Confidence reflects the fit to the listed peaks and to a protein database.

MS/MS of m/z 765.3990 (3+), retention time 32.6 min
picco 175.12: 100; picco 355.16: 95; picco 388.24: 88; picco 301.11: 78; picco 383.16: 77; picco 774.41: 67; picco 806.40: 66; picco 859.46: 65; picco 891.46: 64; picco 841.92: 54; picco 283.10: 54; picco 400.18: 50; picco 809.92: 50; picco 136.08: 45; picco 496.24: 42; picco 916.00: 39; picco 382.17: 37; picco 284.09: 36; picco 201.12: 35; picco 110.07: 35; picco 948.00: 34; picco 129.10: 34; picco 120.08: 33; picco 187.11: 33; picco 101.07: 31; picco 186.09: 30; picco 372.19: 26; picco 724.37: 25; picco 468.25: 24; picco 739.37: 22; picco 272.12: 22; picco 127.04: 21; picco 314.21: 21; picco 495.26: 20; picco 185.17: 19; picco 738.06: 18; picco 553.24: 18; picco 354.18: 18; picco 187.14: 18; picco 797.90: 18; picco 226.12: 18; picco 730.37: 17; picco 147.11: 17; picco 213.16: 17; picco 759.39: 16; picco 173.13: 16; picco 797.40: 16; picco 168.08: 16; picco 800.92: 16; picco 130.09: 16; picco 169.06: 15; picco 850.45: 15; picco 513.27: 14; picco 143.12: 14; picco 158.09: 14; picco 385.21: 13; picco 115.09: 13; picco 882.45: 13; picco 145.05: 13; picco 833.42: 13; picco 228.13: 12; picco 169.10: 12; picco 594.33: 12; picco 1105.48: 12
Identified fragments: {"101.07": "a1", "110.07": "immonium H", "158.09": "a2", "168.08": "b2-H2O", "169.06": "b2-NH3", "169.10": "AP internal", "173.13": "SI-CO internal", "175.12": "y1", "185.17": "VI-CO internal", "186.09": "b2", "201.12": "SI internal", "213.16": "VI internal", "226.12": "PAG internal", "272.12": "GDV internal", "283.10": "b3-H2O", "284.09": "b3-NH3", "301.11": "b3", "372.19": "a4", "382.17": "b4-H2O", "383.16": "b4-NH3", "385.21": "GDVI internal", "388.24": "y3", "400.18": "b4", "495.26": "b5-H2O", "496.24": "b5-NH3", "513.27": "b5", "594.33": "b6-H2O", "759.39": "p-H2O^3", "774.41": "y15-CH4SO^2", "797.40": "y15-H2O^2", "797.90": "y15-NH3^2", "806.40": "y15^2", "809.92": "y16-CH4SO^2", "833.42": "y16-NH3^2", "841.92": "y16^2", "859.46": "y17-CH4SO^2", "882.45": "y17-H2O^2", "891.46": "y17^2", "916.00": "y18-CH4SO^2", "948.00": "y18^2"}
What it could be:
- QGDVIVAPAGSIM[Oxidation]HLANTDGRR: high, 90%
PTMs: oxidation on M13 | Formula: C95H160N32O32S | Monoisotopic mass: 2293.1597 Da | Cleavages seen: 8 of 21 | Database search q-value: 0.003 | Measured neutral mass: 2293.175 Da | Residues the ladder does not order: Q1-G2, P8-D19, G20-R21

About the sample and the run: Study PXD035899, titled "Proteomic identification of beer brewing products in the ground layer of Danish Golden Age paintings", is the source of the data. Experimental condition: material: painting ground layer (canvas). The protease used was trypsin. Instrument and fragmentation method: Q Exactive HF, HCD.